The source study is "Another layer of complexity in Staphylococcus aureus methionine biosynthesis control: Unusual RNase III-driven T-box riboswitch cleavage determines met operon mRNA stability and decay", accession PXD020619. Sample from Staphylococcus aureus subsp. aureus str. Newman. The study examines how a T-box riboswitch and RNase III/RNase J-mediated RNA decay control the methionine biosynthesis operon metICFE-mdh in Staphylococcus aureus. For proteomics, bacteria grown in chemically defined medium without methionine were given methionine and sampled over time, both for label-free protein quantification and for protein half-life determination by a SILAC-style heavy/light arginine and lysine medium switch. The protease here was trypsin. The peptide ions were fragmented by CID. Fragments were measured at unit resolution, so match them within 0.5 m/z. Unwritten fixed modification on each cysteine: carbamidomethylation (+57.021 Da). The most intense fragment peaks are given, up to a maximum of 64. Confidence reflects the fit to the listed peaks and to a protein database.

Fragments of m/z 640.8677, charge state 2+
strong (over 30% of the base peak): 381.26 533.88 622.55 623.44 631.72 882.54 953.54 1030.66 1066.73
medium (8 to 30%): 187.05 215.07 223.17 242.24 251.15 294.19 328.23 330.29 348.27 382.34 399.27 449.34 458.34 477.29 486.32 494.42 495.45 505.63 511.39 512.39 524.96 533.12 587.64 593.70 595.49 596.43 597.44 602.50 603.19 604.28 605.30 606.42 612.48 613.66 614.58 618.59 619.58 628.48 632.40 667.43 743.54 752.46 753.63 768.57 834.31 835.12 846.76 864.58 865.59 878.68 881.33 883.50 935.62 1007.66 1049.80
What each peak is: 382.34 is y3 +INK(+8.01), 511.39 is y4 +E, 667.43 is y6 +GV, 768.57 is y7 +T, 882.54 is y8 +N, 953.54 is y9 +A, 477.29 is y9++, 1066.73 is y10 +I, 533.88 is y10++, 215.07 is b2 +TI, 328.23 is b3 +I, 399.27 is b4 +A, 864.58 is y8-H2O, 935.62 is y9-H2O, 381.26 is b4-H2O, 596.43 is b6-H2O, 752.46 is b8-H2O, 631.72 is p-H2O++, 883.50 is y8 iso1
Suggested sequence: TIIANTGVEINK(+8.01), firm
PTMs: a heavy SILAC label on K12 | Theoretical neutral mass: 1279.7227 Da | Cleavages seen: 7 of 11 | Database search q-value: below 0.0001 | Source protein: Uncharacterized protein (NWMN_0775, A0A0H3KF92) | Location: 44-55 | Protein's organism: Staphylococcus aureus | Observed mass: 1279.721 Da | Order not fixed by the main ion series: T1-I2, G7-V8, I10-K12